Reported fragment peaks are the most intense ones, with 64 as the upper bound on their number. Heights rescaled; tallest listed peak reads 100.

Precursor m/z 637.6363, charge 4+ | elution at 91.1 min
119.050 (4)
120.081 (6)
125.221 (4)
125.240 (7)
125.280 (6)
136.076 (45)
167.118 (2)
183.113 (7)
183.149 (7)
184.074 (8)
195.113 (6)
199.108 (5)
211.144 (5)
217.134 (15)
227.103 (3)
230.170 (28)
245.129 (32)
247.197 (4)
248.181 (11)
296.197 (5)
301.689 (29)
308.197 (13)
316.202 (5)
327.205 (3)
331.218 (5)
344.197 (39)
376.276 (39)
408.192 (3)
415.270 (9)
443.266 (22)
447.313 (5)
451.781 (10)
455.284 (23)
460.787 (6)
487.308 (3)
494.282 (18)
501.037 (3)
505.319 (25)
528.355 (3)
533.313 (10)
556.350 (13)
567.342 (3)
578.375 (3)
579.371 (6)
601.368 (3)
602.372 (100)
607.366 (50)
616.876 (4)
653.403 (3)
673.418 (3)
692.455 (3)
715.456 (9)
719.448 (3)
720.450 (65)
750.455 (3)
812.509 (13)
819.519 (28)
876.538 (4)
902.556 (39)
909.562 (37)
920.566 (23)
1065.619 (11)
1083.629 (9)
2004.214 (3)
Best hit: (+229.16)-TYLLVTYPFVVIPPLPEK(+229.16)
Probability correct: 99%
Modified residues: a TMT 6/10/11-plex tag on the N-terminus and a TMT 6/10/11-plex tag on K18
Calculated mass: 2546.5170 Da
Error: -0.3 ppm
Cleavages seen: 13 of 17
Measured neutral mass: 2546.516 Da
Stretches of unproven order: P8-I12
Identified fragments: 120.081 F immonium; 136.076 Y immonium; 167.118 PP-CO internal; 183.149 IP-CO internal; 195.113 PP internal; 199.108 PE-CO internal; 211.144 IP internal; 217.134 PF-CO internal; 227.103 PE internal; 230.170 tag ion; 245.129 PF internal; 301.689 y3 2+; 308.197 IPP internal; 331.218 b1; 344.197 PFV internal; 376.276 y1; 408.192 YPF internal; 443.266 PFVV internal; 455.284 y6 2+; 487.308 y2-H2O; 494.282 b2; 505.319 y2; 556.350 PFVVI internal; 579.371 a3; 602.372 y3; 607.366 b3; 653.403 PFVVIP internal; 692.455 a4; 715.456 y4; 720.450 b4; 812.509 y5; 819.519 b5; 902.556 b6-H2O; 909.562 y6; 920.566 b6; 1065.619 b7-H2O; 1083.629 b7

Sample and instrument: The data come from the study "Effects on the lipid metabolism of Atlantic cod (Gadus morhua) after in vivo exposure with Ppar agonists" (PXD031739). Taxon: Gadus morhua. Recorded for this sample: material: liver. enzyme=trypsin. The measurements used Q Exactive as the mass spectrometer and HCD for fragmentation.